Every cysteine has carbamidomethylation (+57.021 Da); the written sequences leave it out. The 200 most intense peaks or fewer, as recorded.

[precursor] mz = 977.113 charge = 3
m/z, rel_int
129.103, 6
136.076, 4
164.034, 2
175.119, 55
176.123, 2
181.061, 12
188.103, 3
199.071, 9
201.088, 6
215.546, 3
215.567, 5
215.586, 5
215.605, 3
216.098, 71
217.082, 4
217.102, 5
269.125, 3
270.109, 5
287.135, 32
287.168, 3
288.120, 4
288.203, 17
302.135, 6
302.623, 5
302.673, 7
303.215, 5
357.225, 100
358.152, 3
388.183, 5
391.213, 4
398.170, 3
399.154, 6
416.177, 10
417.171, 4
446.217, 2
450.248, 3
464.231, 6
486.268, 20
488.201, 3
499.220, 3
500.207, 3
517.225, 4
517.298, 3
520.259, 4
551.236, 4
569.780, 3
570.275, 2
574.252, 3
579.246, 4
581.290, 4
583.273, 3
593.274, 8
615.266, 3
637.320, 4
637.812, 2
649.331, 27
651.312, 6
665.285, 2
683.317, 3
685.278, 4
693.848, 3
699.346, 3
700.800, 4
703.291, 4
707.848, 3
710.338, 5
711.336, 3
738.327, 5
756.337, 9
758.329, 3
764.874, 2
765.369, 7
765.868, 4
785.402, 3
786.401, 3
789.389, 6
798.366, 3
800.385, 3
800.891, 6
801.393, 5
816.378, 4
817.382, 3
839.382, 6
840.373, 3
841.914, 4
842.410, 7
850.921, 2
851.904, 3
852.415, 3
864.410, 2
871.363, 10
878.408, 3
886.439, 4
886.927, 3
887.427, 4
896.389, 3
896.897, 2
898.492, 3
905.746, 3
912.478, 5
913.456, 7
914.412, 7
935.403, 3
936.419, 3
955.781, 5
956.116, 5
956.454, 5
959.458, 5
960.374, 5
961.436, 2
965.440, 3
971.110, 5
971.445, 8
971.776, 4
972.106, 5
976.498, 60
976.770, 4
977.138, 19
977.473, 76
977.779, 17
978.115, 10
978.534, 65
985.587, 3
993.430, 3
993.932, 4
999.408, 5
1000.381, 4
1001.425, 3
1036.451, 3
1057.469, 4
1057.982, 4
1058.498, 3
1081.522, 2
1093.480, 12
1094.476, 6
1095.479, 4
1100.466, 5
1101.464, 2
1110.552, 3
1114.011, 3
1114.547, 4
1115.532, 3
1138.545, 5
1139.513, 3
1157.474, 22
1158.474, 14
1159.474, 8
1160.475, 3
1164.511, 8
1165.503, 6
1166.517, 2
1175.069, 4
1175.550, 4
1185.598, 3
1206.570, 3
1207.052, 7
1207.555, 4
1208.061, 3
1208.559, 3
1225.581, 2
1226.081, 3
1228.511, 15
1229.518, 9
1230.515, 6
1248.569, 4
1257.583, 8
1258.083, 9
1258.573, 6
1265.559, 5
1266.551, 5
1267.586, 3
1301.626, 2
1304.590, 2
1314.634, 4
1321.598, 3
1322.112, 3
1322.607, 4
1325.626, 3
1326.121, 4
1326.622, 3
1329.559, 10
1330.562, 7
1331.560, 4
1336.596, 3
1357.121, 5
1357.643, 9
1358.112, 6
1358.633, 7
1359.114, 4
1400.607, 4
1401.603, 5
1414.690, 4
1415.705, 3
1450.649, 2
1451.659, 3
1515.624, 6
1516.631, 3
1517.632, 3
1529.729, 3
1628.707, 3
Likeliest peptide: SQAETGEIKGHYLN[Deamidated]ATAGTCEEM[Oxidation]MKR (confidence 60%); SQAETGEIKGHYLN[Deamidated]ATAGTCEEMM[Oxidation]KR (confidence 35%)
Peak annotations under the best match: 175.119 -> y1; 303.215 -> y2; 581.290 -> y4; 710.338 -> y5; 839.382 -> y6; 999.408 -> y7; 500.207 -> y7^2; 1100.466 -> y8; 1157.474 -> y9; 579.246 -> y9^2; 1228.511 -> y10; 1329.559 -> y11; 665.285 -> y11^2; 1400.607 -> y12; 700.800 -> y12^2; 1515.624 -> y13; 758.329 -> y13^2; 1628.707 -> y14; 896.389 -> y15^2; 993.430 -> y17^2; 1057.469 -> y18^2; 1114.011 -> y19^2; 1207.052 -> y21^2; 1257.583 -> y22^2; 216.098 -> b2; 287.135 -> b3; 416.177 -> b4; 517.225 -> b5; 574.252 -> b6; 703.291 -> b7; 816.378 -> b8; 1138.545 -> b11; 569.780 -> b11^2; 1301.626 -> b12; 651.312 -> b12^2; 1414.690 -> b13; 707.848 -> b13^2; 1529.729 -> b14; 765.369 -> b14^2; 800.891 -> b15^2; 886.927 -> b17^2; 935.403 -> y7-64; 1036.451 -> y8-64; 1093.480 -> y9-64; 1164.511 -> y10-64; 1265.559 -> y11-64; 1336.596 -> y12-64; 961.436 -> y17-64^2; 1225.581 -> y22-64^2; 1248.569 -> y22-18^2; 199.071 -> b2-17; 269.125 -> b3-18; 270.109 -> b3-17; 398.170 -> b4-18; 399.154 -> b4-17; 499.220 -> b5-18; 685.278 -> b7-18; 798.366 -> b8-18; 464.231 -> b9-17^2; 699.346 -> b13-17^2; 842.410 -> b16-18^2; 878.408 -> b17-17^2; 188.103 -> a2; 388.183 -> a4; 1110.552 -> a11; 955.781 -> p-64^3; 971.110 -> p-18^3; 201.088 -> AE internal; 288.120 -> ETG internal; 302.135 -> AET internal; 358.152 -> GHY internal; 136.076 -> imm. Y; 176.123 -> y1+i; 217.102 -> b2+i; 711.336 -> y5+i; 765.868 -> b14^2+i; 801.393 -> b15^2+i; 817.382 -> b8+i; 887.427 -> b17^2+i; 896.897 -> y15^2+i; 956.116 -> p-64^3+i; 956.454 -> p-64^3+2i; 971.445 -> p-18^3+i; 971.776 -> p-18^3+2i; 972.106 -> p-18^3+3i; 993.932 -> y17^2+i; 1094.476 -> y9-64+i; 1095.479 -> y9-64+2i; 1101.464 -> y8+i; 1158.474 -> y9+i; 1159.474 -> y9+2i; 1160.475 -> y9+3i; 1207.555 -> y21^2+i; 1208.061 -> y21^2+2i; 1208.559 -> y21^2+3i; 1226.081 -> y22-64^2+i; 1229.518 -> y10+i; 1230.515 -> y10+2i; 1258.083 -> y22^2+i; 1330.562 -> y11+i; 1331.560 -> y11+2i; 1401.603 -> y12+i; 1415.705 -> b13+i; 1516.631 -> y13+i; 1517.632 -> y13+2i

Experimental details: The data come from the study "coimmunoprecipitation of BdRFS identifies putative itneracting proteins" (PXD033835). Organism: Brachypodium distachyon. Conditions of this sample: material: leaf; health: healthy; extract: co-immunoprecipitation eluate, in-gel trypsin digest. Proteolytic enzyme: trypsin. Mass spectrometer: Q Exactive HF. Fragmentation method: HCD.